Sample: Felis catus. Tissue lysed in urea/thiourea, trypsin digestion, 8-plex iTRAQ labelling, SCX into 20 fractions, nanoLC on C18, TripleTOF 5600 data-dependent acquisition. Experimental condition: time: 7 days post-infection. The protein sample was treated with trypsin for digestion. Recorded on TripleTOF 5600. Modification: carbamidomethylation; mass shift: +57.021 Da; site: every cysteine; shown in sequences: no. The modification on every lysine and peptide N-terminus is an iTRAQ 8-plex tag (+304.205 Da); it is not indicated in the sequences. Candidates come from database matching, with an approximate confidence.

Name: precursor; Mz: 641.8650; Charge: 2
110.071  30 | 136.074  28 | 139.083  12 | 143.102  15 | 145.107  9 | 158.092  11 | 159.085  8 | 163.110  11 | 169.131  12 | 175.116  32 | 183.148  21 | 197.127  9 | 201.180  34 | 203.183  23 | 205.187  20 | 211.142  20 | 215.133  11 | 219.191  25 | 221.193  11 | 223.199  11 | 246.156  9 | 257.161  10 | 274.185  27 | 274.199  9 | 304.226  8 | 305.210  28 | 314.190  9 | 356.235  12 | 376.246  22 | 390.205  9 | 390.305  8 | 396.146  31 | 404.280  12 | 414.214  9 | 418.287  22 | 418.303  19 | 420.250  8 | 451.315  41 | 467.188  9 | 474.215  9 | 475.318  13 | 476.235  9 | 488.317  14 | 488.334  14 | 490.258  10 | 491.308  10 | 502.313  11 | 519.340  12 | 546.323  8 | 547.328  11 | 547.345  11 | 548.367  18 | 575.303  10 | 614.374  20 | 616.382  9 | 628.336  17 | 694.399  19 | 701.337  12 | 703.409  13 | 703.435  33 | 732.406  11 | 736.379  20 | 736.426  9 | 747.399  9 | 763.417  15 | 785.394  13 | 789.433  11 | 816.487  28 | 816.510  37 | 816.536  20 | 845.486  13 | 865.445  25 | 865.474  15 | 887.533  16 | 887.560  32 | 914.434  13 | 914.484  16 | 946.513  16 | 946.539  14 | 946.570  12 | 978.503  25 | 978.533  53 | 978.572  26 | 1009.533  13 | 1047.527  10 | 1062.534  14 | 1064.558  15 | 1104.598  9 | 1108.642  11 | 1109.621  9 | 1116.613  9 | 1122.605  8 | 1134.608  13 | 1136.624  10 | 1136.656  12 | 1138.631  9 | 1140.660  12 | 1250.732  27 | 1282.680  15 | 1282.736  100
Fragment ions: 175.116 y1 | 274.185 y2 | 490.258 y4 | 736.379 y6 | 865.445 y7 | 418.303 b1 | 547.345 b2 | 694.399 b3 | 1009.533 b6 | 158.092 y1-NH3 | 257.161 y2-NH3 | 390.305 a1 | 519.340 a2 | 305.210 tag ion
Assignment: LEFVSEVR
Confidence: probable, 90%
Modified residues: only the fixed ones; Elemental formula: C51[13C]7H95N14[15N]O17; Monoisotopic mass: 1281.7236 Da; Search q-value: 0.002; Residues the ladder does not order: S5-E6